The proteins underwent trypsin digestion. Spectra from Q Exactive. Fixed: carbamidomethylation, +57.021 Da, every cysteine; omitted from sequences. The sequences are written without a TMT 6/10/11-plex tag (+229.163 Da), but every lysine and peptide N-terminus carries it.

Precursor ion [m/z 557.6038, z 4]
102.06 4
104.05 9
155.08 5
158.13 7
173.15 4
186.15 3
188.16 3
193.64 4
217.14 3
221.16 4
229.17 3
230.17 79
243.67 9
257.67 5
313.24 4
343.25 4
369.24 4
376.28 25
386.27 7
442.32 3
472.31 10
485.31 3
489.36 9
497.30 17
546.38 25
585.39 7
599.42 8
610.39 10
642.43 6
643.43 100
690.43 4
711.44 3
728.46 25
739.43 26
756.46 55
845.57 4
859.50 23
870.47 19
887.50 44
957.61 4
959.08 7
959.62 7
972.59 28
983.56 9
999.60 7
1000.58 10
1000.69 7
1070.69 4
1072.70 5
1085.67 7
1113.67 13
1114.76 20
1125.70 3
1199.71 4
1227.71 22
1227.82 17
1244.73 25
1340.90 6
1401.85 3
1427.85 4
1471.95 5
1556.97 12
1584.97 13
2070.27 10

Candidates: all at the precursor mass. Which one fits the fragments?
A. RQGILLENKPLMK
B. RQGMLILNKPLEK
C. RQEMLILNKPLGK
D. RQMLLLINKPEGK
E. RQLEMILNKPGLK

Answer: E, RQLEMILNKPGLK.

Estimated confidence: 99%
Ion assignments:
mz,ion
376.28,y1
489.36,y2
546.38,y3
643.43,y4
1000.69,y5
1227.82,y7
1340.90,y8
1471.95,y9
386.27,b1
193.64,b1++
257.67,b2++
756.46,b4
887.50,b5
1000.58,b6
1113.67,b7
1227.71,b8
1584.97,b9
497.30,b2-NH3
610.39,b3-NH3
739.43,b4-NH3
870.47,b5-NH3
983.56,b6-NH3
599.42,a3
728.46,a4
859.50,a5
972.59,a6
1085.67,a7
1199.71,a8
1556.97,a9
155.08,int. PG
472.31,int. NK
585.39,int. LNK
102.06,Imm-E
104.05,Imm-M
230.17,tag ion